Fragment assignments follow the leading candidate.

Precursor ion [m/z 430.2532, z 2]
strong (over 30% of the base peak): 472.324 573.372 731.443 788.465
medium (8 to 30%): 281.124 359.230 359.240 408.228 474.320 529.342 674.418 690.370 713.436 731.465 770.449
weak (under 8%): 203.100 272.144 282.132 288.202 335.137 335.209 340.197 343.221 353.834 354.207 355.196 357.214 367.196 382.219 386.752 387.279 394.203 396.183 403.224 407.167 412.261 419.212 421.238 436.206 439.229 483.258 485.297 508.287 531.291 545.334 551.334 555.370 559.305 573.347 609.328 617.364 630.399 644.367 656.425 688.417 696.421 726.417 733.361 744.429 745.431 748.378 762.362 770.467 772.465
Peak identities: 288.202 = y(2)+ | 359.240 = y(3)+ | 472.324 = y(4)+ | 573.372 = y(5)+ | 674.418 = y(6)+ | 731.443 = y(7)+ | 788.465 = y(8)+ | 713.436 = y(7)-H2O+ | 357.214 = y(7)-H2O++ | 770.449 = y(8)-H2O+ | 483.258 = b(6)-H2O+
Likeliest peptide: AGGTTLALR
Estimated confidence: 99%
Lower-ranked matches: none
Calculated monoisotopic mass: 858.4923 Da
Precursor mass error: -0.5 ppm
Backbone bonds with an ion: 7 of 8
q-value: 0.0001

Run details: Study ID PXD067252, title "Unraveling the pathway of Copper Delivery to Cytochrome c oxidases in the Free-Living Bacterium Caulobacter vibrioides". The sample was obtained from Caulobacter vibrioides NA1000. Conditions of this sample: strain: NA1000; material: whole cells. The protease here was trypsin. Analysis was carried out on timsTOF Pro.